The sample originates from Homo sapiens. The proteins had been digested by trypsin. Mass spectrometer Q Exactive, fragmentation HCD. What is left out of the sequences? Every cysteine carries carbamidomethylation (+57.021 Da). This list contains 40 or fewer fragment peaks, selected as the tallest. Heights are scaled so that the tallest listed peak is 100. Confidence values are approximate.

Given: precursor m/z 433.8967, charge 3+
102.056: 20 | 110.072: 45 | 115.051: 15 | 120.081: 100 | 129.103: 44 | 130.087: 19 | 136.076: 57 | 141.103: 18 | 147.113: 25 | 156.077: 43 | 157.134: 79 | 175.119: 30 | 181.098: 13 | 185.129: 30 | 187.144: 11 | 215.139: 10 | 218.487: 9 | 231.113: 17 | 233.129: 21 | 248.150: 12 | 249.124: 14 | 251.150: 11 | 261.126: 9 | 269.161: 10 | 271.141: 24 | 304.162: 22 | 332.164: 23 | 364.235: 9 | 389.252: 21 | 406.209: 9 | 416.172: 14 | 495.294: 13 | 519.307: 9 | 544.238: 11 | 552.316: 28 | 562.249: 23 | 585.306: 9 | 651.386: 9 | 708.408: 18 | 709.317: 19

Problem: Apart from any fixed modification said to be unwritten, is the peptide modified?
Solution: Yes, the peptide carries oxidation on M3 and a diglycine remnant of ubiquitin on K9.

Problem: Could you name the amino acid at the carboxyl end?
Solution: Residue: lysine (K).

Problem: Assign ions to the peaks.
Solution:
  157.13 a2
  136.08 imm Y
  129.10 y1-H2O
  185.13 b2
  552.32 y3
  147.11 y1
  332.16 b3
  389.25 y2
  130.09 y1-NH3
  708.41 y5
  585.31 b6-CH4SO
  651.39 y4

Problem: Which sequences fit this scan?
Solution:
1. AIM(+15.99)PYGVYK(+114.04)K, probability 99%

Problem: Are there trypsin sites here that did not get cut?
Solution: No missed cleavages.

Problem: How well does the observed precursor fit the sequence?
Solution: The theoretical value, m/z 433.8970, yields a relative error of -0.8 ppm.

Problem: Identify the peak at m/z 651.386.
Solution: The identity of the m/z 651.386 peak is y4: the last 4 residues (VYKK), charge 1+.

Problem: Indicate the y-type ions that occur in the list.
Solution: y1, y2, y3, y4 and y5.